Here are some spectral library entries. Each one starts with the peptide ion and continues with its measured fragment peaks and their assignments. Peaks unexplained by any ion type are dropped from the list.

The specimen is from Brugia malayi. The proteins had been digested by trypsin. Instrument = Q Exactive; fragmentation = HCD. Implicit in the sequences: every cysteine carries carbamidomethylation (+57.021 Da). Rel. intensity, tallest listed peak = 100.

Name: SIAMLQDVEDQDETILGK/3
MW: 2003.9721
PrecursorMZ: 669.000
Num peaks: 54
101.0709 17 immonium Q
102.0550 13 immonium E
104.0529 6 immonium M
129.1018 27 y1-H2O
130.0859 17 y1-NH3
143.1174 13 LG-CO internal
147.1124 22 y1
171.1122 8 LG internal
173.1279 100 a2
175.0899 10 AM-CO internal
183.1124 6 b2-H2O
186.1229 11 y2-H2O
187.1071 21 y2-NH3
187.1435 10 TI-CO internal
197.1279 7 TI-H2O internal
199.1797 10 IL-CO internal
201.1226 47 b2
203.0843 13 AM internal
204.1335 50 y2
213.0863 8 ET-H2O internal
215.1018 5 DV internal
215.1377 4 TI internal
216.0963 4 QD-CO internal
217.0809 6 ED-CO internal
217.1360 6 ML-CO internal
227.0655 17 ED-H2O internal
227.1744 10 IL internal
229.1173 5 VE internal
231.0964 4 ET internal
242.1496 13 LQ internal
244.0917 21 QD internal
245.0755 8 ED internal
245.1299 4 ML internal
254.1489 7 b3-H2O
272.1594 37 b3
316.1679 7 IAM internal
317.2173 30 y3
328.1124 12 DET-H2O internal
346.1228 8 DET internal
357.1746 13 LQD internal
385.1890 7 b4-H2O
403.2002 9 b4
430.3000 7 y4
488.2155 4 MLQD internal
488.2881 4 a5
498.2725 4 b5-H2O
516.2827 5 b5
531.3476 8 y5
660.3936 9 y6
759.3679 9 b7
775.4173 15 y7
886.4459 4 y8-NH3
1018.5068 14 y9
1147.5404 12 y10
Confidence in the match: 99%